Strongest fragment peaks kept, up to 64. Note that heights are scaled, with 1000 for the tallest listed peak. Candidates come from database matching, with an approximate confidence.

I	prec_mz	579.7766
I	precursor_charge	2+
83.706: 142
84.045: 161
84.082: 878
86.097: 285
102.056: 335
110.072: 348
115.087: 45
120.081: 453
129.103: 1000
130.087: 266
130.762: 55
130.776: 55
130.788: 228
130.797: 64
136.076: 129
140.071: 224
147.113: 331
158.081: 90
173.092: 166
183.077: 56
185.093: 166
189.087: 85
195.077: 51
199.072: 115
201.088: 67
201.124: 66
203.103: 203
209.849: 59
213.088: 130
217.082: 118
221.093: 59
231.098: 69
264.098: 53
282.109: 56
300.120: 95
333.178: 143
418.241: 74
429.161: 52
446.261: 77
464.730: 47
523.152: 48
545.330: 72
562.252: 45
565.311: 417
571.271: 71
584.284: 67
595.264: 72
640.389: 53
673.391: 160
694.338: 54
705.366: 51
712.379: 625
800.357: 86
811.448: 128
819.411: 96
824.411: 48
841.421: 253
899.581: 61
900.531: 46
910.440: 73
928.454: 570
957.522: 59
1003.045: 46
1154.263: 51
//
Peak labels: {"y1 +K": 147.113, "y3 +RD": 418.241, "y4 +F": 565.311, "y5 +F": 712.379, "y6 +E": 841.421, "y7 +S": 928.454, "y7^2": 464.730, "b2 +ET": 231.098, "y1-H2O": 129.103, "y1-NH3": 130.087, "y7-H2O": 910.440, "b2-H2O": 213.088, "b3-H2O": 300.120, "b4-H2O": 429.161, "a1": 102.056, "a2": 203.103, "immonium E-H2O": 84.045, "immonium K-NH3": 84.082, "immonium F": 120.081}
ID: ETSEFFRDK
Reliability: 99%
Lower-ranked matches: none found
PTMs: none | Molecular formula: C51H75N13O18 | Calculated mass: 1157.5353 Da | Mass error: +2.9 ppm | Intensity explained: 58% | From protein: Caspase recruitment domain-containing protein 6 (CARD6, Q9BX69) | Residues: 143-151 | Order not fixed by the main ion series: E1-T2, R7-D8

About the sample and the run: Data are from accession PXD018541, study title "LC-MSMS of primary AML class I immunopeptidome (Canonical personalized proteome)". The sample is from Homo sapiens. Note that the peptides were measured with no protease digestion. Tandem mass spectra were obtained on Q Exactive HF.